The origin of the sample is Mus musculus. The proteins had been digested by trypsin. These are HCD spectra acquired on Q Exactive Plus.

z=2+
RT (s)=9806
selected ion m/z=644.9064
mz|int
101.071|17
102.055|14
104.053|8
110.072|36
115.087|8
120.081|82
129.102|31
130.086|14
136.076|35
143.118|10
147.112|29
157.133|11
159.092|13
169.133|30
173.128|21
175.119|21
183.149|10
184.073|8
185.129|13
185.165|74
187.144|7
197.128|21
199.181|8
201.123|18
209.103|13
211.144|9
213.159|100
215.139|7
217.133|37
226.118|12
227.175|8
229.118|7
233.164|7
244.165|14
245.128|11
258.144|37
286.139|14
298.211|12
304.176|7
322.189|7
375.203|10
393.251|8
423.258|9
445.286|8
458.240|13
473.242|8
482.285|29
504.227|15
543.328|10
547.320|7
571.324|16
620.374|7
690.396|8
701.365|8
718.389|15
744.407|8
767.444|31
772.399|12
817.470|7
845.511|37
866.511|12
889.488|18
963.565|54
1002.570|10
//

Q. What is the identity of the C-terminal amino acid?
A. Lysine (K)

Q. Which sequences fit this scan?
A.
* IVIPVFNLFVK: 99%

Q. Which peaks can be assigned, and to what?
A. 120.081 is immonium F; 129.102 is y1-H2O; 130.086 is y1-NH3; 147.112 is y1; 185.165 is a2; 213.159 is b2; 375.203 is int FNL; 393.251 is y3; 458.240 is int PVFN; 482.285 is y8++; 571.324 is int PVFNL; 620.374 is y5; 718.389 is int PVFNLF; 767.444 is y6; 866.511 is y7; 963.565 is y8

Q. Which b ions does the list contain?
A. b2.

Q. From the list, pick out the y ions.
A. y1, y3, y5, y6, y7 and y8.

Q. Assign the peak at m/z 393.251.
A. m/z: 393.251 | Ion: y3 | Description: the last 3 residues (FVK), charge 1+